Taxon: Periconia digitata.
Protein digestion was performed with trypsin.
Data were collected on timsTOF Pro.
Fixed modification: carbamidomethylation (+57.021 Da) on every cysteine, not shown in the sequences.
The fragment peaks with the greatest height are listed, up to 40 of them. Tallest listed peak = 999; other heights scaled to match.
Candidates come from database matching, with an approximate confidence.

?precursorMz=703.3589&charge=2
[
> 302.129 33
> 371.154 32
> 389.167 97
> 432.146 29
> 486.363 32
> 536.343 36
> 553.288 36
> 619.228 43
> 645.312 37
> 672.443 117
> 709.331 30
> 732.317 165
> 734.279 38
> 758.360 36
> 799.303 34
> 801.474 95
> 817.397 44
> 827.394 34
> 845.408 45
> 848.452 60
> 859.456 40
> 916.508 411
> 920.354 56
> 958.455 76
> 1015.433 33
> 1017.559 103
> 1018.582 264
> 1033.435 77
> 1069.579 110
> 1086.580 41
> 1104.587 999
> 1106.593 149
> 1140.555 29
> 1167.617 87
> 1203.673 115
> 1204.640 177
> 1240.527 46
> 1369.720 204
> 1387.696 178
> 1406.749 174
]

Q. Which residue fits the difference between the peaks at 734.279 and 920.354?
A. The difference is 186.075, which corresponds to tryptophan (W), residue mass 186.079.

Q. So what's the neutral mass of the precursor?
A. 1404.703 Da [(m/z − 1.00728) × 2].

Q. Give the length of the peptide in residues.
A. Residues: 12.

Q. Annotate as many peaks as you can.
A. 302.129 [b3], 371.154 [b4-H2O], 389.167 [b4], 486.363 [y4], 672.443 [y5], 734.279 [b7], 801.474 [y6], 916.508 [y7], 920.354 [b8], 1015.433 [b9-H2O], 1017.559 [y8], 1033.435 [b9], 1086.580 [y9-H2O], 1104.587 [y9], 1203.673 [y10]

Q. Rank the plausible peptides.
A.
* SDVSTDEWLLIK (confidence 99%)

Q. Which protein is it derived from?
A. Eukaryotic translation initiation factor 5B (PDIGIT_LOCUS7114, A0A9W4UDN3), residues 1053 to 1064.

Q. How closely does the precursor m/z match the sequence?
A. From the calculated m/z, 703.3641, an error of -7.4 ppm follows.

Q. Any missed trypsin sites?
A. None.